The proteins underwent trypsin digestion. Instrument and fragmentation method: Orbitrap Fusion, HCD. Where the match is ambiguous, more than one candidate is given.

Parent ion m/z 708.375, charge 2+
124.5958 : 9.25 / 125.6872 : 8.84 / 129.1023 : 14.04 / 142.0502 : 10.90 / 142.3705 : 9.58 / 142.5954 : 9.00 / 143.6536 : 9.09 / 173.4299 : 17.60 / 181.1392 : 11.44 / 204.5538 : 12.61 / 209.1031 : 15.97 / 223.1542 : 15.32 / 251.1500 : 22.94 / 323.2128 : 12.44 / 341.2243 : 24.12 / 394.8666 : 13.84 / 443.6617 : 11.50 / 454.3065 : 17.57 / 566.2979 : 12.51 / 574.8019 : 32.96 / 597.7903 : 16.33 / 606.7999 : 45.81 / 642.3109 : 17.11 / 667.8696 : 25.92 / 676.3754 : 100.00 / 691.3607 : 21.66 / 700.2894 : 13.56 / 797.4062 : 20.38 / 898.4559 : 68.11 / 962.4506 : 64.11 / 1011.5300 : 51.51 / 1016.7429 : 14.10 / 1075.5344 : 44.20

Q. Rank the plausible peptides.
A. K[Label:2H(4)]AHLTNQYM[Oxidation]QR[Label:13C(6)] - 99%

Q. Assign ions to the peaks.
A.
181.14 → y1
323.21 → b3-H2O
341.22 → b3
454.31 → b4
574.80 → y9-CH4SO^2
597.79 → y9-H2O^2
606.80 → y9^2
642.31 → y10^2
676.38 → p-CH4SO^2
797.41 → y6-CH4SO
898.46 → y7-CH4SO
962.45 → y7
1011.53 → y8-CH4SO
1075.53 → y8

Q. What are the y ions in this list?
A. y1, y7, y8, y9 and y10.

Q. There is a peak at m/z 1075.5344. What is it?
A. The m/z 1075.5344 peak is y8, meaning the last 8 residues (LTNQYMQR), charge 1+.

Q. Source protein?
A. Polyadenylate-binding protein 4 (PABPC4, Q13310), residues 375 to 385.